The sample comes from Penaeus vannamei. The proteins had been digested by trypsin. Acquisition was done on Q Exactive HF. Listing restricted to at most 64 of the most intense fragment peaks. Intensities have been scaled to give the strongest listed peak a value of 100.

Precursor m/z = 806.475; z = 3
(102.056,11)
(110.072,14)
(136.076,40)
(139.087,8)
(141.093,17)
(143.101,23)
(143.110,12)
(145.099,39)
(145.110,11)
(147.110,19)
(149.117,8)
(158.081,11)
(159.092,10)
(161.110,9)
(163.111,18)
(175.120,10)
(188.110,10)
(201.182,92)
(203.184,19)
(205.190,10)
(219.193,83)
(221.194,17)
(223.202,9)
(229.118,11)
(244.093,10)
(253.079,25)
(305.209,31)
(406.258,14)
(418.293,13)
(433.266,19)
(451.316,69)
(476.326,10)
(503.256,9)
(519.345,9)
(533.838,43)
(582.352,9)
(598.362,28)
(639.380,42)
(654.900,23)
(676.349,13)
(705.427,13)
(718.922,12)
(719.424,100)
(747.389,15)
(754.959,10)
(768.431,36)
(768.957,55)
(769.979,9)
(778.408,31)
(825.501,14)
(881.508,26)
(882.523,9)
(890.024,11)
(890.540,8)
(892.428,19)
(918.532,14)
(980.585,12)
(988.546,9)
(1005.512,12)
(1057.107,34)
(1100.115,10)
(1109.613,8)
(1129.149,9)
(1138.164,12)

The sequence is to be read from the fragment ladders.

Precursor (3+) at m/z 806.475: neutral mass 2416.403 Da.

In the y series, reading runs from the C-terminus and begins at water plus a proton (19.018):
y1 451.316: +432.298 = K(+304.21)
y2 582.352: +131.036 = M
y3 639.380: +57.028 = G
y4 768.431: +129.051 = E
y5 881.508: +113.077 = L/I
y6 980.585: +99.077 = V
y7 1109.613: +129.028 = E
From: last y ion; to: whole peptide (MH+); difference: 1307.80 = an unassigned stretch

In the b series, reading runs from the N-terminus and begins at a proton (1.007):
b1 406.258: +405.251 = T with the terminal +304.21
b2 519.345: +113.087 = L/I

The complement of y 1109.613 lies 789.46 from b 519.345: an unassigned stretch

Putting the steps together: (itraq8)-TL(789.46 Da)EVLEGMK(itraq8). This is not a full sequence. Any L could be I.

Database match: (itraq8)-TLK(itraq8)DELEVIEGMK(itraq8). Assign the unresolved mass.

789.46 Da is K(itraq8)DEL, whose residues add up to 789.454.
Peptide mass: 2416.402 Da (calculated).

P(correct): 99%
Annotation: 102.056 [immonium E]; 406.258 [b1]; 451.316 [y1]; 476.326 [b3^2+]; 519.345 [b2]; 533.838 [b4^2+]; 582.352 [y2]; 598.362 [b5^2+]; 639.380 [y3]; 654.900 [b6^2+]; 719.424 [b7^2+]; 768.431 [y4]; 768.957 [b8^2+]; 825.501 [b9^2+]; 881.508 [y5]; 890.024 [b10^2+]; 918.532 [b11^2+]; 980.585 [y6]; 1109.613 [y7]